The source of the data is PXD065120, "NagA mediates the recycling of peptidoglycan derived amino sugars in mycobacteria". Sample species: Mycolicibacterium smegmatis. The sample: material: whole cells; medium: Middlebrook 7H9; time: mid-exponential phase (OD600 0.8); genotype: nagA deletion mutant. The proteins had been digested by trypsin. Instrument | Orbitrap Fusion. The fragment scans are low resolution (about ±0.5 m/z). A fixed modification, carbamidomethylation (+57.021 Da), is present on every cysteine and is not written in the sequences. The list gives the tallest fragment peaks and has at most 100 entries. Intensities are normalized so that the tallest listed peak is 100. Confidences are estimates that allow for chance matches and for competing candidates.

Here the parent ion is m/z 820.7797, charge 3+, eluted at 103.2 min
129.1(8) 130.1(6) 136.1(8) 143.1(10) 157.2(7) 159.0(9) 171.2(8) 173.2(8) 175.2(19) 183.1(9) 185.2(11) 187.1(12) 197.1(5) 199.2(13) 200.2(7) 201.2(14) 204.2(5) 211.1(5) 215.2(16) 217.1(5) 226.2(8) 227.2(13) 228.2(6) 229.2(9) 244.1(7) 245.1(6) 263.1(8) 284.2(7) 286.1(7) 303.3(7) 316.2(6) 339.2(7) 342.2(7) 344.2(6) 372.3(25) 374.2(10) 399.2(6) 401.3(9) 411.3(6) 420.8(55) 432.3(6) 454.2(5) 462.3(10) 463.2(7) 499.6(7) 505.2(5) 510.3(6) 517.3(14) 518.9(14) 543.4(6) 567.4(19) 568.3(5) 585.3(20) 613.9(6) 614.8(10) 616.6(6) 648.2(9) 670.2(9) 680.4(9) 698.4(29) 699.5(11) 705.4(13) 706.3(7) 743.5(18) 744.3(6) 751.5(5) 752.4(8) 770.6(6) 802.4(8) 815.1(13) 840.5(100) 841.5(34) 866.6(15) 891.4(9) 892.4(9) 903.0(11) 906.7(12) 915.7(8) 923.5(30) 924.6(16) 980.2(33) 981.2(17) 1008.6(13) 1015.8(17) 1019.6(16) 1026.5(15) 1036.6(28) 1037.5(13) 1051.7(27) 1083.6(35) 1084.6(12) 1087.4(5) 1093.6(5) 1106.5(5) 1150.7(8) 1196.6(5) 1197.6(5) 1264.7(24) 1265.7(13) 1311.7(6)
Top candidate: RLWELPAGLLDLGGEPPEVTAAR
Est. probability: 99%
PTMs: none
Calculated monoisotopic mass: 2459.3173 Da
Intensity explained: 53%
Backbone bonds with an ion: 13 of 22
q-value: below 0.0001
From protein: NTP pyrophosphohydrolase including oxidative damage repair enzymes (MSMEI_3655, I7G3I3)
Residues: 70-92
Species: Mycolicibacterium smegmatis
Measured neutral mass: 2459.317 Da
Stretches of unproven order: R1-E4, P6-A7, G14-E15, P17-E18, V19-A22
Assignments:
840.5,y8
420.8,y8²⁺
1083.6,y11
841.5,y8 isotope
923.5,b8
698.4,b5
1036.6,b9
372.3,y7²⁺
1264.7,b11
585.3,b4
567.4,b4-H2O
175.2,y1
743.5,y7
1019.6,b9-NH3
924.6,b8 isotope
1026.5,y10
866.6,b7
518.9,b9²⁺
517.3,y5
1265.7,b11 isotope
1008.6,a9 or y10-H2O
1037.5,b9 isotope
815.1,precursor-H2O³⁺
1084.6,y11 isotope
699.5,b5 isotope
462.3,b8²⁺
680.4,b5-H2O or b12-H2O²⁺
159.0,Imm-W
129.1,a1
157.2,y1-H2O
744.3,y7 isotope
1311.7,y13
1196.6,y12